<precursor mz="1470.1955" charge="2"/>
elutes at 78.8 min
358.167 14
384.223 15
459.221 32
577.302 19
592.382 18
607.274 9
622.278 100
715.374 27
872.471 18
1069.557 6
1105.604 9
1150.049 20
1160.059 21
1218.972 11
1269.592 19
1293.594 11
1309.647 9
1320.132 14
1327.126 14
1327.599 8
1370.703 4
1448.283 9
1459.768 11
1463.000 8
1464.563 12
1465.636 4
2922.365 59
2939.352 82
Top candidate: NGLVSMLGVTNGNLNQSNEEVFYTAGPN - 90%
Modified residues: none | Calculated mass: 2938.3767 Da | Mass error: -0.1 ppm | Explained intensity: 49% | Cleavages seen: 7 of 27 | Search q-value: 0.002 | Protein match: Porin (Fjoh_1779, A5FJ03) | Taxon: Flavobacterium johnsoniae | Measured neutral mass: 2938.376 Da | Specificity: one end was not made by the enzyme | Order not shown by the fragments: N1-V4, S5-L7, G8-L14, N15-Q16, S17-F22, A25-N28
Annotation:
358.167: y4
384.223: b4
459.221: y5
622.278: y6
715.374: b7
1327.599: y12
1370.703: b14
2939.352: p

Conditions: Organism: Flavobacterium johnsoniae. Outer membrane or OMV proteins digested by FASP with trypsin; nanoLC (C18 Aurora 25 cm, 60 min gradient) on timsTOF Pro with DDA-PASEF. Experimental condition: medium: CYE medium. Digestion of the proteins employed trypsin. Measured on timsTOF Pro.